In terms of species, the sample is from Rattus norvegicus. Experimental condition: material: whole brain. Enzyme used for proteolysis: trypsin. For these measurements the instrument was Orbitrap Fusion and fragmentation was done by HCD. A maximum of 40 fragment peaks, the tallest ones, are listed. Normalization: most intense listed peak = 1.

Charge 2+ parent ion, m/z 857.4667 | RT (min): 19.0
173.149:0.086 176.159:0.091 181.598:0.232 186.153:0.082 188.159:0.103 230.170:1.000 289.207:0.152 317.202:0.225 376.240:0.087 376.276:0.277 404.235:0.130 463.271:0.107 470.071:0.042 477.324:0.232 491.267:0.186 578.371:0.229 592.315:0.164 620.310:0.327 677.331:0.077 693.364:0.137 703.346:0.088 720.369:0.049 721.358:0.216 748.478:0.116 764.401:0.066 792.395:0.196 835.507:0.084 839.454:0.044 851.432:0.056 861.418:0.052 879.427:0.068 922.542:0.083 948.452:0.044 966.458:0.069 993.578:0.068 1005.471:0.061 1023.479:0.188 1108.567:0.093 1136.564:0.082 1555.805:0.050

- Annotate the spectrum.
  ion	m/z
y(1) +K(tmt)	376.276
y(2) +T	477.324
y(3) +T	578.371
y(5) +GL	748.478
y(6) +S	835.507
y(7) +S	922.542
y(8) +A	993.578
b(1) +(tmt)-S	317.202
b(2) +S	404.235
b(3) +S	491.267
b(4) +E	620.310
b(5) +T	721.358
b(6) +A	792.395
b(7) +S	879.427
b(8) +S	966.458
b(9) +G	1023.479
b(10) +L	1136.564
b(5)-H2O	703.346
b(7)-H2O	861.418
b(8)-H2O	948.452
b(9)-H2O	1005.471
a(1)	289.207
a(2)	376.240
a(3)	463.271
a(4)	592.315
a(5)	693.364
a(6)	764.401
a(7)	851.432
a(10)	1108.567
cleaved tag	230.170

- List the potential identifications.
  (tmt)-SSSETASSGLTTK(tmt)
Probability: 99%

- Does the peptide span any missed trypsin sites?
  Count: 0.

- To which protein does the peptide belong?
  CDKN2A-interacting protein (Cdkn2aip, Q5U2X0), residues 304 to 316.